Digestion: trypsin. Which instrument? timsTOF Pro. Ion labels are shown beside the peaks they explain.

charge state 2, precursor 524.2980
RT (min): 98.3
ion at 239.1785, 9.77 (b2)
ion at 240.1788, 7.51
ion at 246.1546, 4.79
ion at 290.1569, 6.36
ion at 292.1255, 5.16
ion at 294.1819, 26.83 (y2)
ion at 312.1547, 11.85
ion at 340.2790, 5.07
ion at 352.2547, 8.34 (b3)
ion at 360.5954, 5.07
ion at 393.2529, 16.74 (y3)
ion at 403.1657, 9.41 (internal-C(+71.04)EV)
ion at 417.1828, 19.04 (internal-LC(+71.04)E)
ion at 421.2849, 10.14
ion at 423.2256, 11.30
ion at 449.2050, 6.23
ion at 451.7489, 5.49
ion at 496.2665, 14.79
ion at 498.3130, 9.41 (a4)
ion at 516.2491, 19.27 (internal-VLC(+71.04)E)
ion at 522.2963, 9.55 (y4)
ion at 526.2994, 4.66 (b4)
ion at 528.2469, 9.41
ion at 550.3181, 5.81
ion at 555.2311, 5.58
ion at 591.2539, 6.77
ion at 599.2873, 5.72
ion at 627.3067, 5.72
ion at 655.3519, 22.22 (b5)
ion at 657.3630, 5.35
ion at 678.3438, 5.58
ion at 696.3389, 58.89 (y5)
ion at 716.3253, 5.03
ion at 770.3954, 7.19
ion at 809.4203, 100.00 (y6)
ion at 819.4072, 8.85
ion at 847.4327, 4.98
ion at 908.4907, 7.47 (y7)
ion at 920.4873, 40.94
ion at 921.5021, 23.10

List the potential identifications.
(+26.02)-LVLC(+71.04)EVFK
ID confidence: probable

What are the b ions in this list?
b2, b3, b4 and b5.

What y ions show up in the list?
y2, y3, y4, y5, y6 and y7.